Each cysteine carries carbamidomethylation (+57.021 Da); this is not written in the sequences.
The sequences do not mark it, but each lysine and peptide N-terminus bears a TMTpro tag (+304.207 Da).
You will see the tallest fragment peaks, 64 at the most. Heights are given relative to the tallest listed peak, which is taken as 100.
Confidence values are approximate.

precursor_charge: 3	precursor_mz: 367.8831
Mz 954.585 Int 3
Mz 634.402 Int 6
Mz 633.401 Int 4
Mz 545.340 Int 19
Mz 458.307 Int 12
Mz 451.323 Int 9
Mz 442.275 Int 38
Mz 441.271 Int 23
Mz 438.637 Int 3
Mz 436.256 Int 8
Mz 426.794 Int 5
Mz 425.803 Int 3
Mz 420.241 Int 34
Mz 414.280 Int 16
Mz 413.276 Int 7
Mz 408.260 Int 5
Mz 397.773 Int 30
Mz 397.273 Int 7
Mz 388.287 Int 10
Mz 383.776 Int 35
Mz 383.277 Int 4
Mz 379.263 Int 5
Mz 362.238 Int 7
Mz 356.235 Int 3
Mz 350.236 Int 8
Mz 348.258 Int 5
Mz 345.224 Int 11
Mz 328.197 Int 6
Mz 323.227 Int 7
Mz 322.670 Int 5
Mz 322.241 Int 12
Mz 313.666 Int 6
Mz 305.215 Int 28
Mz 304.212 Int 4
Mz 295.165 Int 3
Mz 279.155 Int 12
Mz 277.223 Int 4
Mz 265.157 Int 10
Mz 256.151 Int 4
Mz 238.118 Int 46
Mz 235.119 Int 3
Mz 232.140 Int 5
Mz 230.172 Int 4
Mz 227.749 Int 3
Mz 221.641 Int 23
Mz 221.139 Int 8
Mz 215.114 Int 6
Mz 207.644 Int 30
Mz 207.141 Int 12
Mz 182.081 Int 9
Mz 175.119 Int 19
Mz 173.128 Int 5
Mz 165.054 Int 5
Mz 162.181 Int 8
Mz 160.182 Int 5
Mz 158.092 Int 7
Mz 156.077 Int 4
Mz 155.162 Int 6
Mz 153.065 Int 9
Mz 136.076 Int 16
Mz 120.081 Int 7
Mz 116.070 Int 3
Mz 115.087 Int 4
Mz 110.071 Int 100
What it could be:
* DHSLLGR (confidence 50%)
* DHSLIGR (confidence 50%)
Observed mass: 1100.627 Da
Peak annotations, assuming the first: y1+ = 175.119 | y2+ = 232.140 | y3+ = 345.224 | y4+ = 458.307 | y5+ = 545.340 | b1+ = 420.241 | b2++ = 279.155 | b3++ = 322.670 | y1-NH3+ = 158.092 | y2-NH3+ = 215.114 | y3-NH3+ = 328.197 | b3-H2O++ = 313.666 | immonium H = 110.071 | cleaved tag = 305.215

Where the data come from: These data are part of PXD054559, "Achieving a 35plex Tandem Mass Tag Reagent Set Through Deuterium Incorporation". The sample is from Homo sapiens. Sample conditions: material: cells. Digestion was done with trypsin. Fragmentation | HCD.